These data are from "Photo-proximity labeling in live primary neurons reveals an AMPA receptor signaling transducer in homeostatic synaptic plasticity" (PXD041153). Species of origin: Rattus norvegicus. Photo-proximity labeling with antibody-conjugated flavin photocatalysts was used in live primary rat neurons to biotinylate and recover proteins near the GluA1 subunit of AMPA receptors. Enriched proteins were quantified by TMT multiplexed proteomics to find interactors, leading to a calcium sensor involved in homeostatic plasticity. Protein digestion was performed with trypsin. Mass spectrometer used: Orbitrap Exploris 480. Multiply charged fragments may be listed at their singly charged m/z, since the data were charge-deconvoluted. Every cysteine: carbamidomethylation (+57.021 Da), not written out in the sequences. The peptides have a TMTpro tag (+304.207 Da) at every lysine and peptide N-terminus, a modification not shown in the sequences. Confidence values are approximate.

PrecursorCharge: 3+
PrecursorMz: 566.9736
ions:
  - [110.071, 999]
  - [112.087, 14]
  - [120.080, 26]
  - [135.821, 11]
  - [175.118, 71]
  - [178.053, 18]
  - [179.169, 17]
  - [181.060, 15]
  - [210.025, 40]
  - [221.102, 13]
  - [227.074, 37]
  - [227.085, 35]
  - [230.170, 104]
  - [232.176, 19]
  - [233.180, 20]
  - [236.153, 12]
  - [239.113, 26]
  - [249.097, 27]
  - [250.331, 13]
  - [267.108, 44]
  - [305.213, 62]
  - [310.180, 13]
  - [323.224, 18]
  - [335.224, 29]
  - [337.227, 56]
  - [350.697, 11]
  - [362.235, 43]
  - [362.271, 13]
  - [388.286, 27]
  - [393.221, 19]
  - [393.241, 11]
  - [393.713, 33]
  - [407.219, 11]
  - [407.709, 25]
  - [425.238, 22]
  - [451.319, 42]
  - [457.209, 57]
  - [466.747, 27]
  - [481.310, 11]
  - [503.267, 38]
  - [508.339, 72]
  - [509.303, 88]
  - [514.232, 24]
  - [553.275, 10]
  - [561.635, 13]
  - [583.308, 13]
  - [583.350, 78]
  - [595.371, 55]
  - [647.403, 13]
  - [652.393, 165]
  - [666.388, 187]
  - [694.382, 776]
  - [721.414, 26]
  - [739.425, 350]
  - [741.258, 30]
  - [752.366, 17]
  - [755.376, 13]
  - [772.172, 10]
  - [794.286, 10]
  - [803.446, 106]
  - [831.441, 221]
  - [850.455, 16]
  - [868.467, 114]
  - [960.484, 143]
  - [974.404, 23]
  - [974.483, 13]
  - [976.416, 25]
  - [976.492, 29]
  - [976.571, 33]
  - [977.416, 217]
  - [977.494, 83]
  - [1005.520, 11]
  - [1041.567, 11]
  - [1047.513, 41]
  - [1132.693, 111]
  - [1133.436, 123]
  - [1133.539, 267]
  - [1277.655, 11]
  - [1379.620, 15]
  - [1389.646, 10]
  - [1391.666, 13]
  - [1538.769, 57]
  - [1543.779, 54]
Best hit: GFGQHESGSGK (confidence 0.99)
Mass error: +0.4 ppm; Bonds covered: 9 of 10; Protein: Filaggrin-2 (FLG2, Q5D862); Taxon: Homo sapiens; Neutral mass: 1697.899 Da; Residues whose order the peaks leave open: G3-Q4
Explained peaks:
- 451.319: y(1)
- 508.339: y(2)
- 595.371: y(3)
- 652.393: y(4)
- 739.425: y(5)
- 868.467: y(6)
- 1005.520: y(7)
- 503.267: y(7)++
- 362.235: b(1)
- 509.303: b(2)
- 694.382: b(4)
- 831.441: b(5)
- 960.484: b(6)
- 1047.513: b(7)
- 721.414: y(5)-H2O
- 850.455: y(6)-H2O
- 407.219: b(5)-H2O++
- 407.709: b(5)-NH3++
- 481.310: a(2)
- 666.388: a(4)
- 803.446: a(5)
- 239.113: int(HE-CO)
- 249.097: int(HE-H2O)
- 267.108: int(HE)
- 110.071: immonium H
- 120.080: immonium F
- 305.213: tag ion